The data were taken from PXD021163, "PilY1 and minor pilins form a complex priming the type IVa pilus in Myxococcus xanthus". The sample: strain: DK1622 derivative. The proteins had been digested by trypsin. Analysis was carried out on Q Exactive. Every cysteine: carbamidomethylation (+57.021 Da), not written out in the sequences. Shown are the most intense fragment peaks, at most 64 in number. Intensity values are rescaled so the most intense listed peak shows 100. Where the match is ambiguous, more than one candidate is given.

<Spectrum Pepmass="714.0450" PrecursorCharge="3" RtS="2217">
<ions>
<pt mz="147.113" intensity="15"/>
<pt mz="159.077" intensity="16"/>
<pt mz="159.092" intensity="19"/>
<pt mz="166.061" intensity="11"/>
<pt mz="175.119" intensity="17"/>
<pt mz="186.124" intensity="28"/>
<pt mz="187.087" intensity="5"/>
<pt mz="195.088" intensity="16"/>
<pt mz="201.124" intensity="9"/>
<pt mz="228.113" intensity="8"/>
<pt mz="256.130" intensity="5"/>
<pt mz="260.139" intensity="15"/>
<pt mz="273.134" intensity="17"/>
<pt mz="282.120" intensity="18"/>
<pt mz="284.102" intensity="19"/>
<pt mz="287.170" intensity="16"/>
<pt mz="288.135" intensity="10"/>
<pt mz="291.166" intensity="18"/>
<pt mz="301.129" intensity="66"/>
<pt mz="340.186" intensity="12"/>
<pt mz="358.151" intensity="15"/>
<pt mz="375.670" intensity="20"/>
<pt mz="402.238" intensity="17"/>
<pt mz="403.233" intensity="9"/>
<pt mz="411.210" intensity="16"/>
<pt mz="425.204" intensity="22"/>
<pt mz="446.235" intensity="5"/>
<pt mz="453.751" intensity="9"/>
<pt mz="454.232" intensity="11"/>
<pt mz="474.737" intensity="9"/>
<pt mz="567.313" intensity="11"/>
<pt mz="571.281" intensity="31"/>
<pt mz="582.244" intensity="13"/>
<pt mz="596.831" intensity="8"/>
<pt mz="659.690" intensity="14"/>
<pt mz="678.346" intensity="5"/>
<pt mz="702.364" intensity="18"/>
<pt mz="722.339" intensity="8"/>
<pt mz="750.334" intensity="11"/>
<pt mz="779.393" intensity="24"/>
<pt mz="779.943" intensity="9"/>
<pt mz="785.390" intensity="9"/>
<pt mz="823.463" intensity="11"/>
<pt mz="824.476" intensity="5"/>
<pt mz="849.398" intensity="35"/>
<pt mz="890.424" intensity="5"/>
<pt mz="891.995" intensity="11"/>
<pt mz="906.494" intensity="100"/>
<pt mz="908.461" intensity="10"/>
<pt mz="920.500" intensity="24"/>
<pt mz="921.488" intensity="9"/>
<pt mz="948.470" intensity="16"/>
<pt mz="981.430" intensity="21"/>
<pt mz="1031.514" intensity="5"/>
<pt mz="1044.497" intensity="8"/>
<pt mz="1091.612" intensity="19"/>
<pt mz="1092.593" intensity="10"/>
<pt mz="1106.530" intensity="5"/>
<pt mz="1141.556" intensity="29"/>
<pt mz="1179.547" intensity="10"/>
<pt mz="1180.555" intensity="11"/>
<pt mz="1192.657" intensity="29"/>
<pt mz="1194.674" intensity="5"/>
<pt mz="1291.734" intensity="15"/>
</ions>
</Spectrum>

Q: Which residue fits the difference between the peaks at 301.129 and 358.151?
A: A residue mass of 57.021, that of glycine (G), matches the observed gap of 57.022.

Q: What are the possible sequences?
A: YHGHSPAVVTGKPLELYGSK
Confidence: almost certain

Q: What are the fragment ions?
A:
147.113 → y1
159.077 → int(TG)
186.124 → int(GK)
195.088 → int(HG)
201.124 → int(VT)
256.130 → int(SPA)
273.134 → a2
282.120 → int(GHS)
287.170 → int(TGK)
291.166 → y3
301.129 → b2
340.186 → int(PLE)
358.151 → b3
375.670 → b7^2
425.204 → b8^2
453.751 → y8^2
454.232 → y4
474.737 → b9^2
567.313 → y5
582.244 → b5
596.831 → y11^2
659.690 → y19^3
678.346 → y6-H2O
722.339 → a7
750.334 → b7
779.943 → y15^2
823.463 → y16^2
849.398 → b8
891.995 → y17^2
906.494 → y8
920.500 → y18^2
948.470 → b9
1031.514 → b10-H2O
1091.612 → y10
1106.530 → b11
1192.657 → y11
1291.734 → y12